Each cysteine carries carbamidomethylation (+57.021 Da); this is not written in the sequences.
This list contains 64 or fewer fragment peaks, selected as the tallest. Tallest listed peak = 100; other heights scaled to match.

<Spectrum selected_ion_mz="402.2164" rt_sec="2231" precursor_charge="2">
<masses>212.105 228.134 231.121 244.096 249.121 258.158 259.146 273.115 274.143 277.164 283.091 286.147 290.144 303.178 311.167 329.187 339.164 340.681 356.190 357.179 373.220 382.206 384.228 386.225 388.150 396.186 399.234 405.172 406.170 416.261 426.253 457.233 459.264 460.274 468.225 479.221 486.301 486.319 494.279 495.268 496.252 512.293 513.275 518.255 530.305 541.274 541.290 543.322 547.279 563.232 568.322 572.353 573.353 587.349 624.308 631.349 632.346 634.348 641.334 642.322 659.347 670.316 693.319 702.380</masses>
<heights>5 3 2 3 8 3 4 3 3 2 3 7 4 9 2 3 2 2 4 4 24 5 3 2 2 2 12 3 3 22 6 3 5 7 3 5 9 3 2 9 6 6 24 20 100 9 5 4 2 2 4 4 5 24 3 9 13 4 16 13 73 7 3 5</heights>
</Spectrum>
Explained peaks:
mz,ion
290.144,y2 +DR
405.172,y3 +D
518.255,y4 +I
631.349,y5 +I
702.380,y6 +A
273.115,y2-NH3
388.150,y3-NH3
Call: TAIIDDR
Probability correct: 90%
Modifications: none | Precursor error: -0.3 ppm | Share of listed intensity explained: 8% | Protein: Uncharacterized mitochondrial carrier C19G12.05 (SPAC19G12.05, O13844) | Protein positions: 130-136 | Observed mass: 802.418 Da | Order not fixed by the main ion series: D6-R7

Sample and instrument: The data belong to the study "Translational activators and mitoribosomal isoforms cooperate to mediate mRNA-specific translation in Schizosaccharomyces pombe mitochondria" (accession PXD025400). The analysed material came from Schizosaccharomyces pombe 927. Sample conditions: material: mitochondria; extract: anti-cMyc immunoprecipitate. Protease used: trypsin. The measurements were made on timsTOF Pro.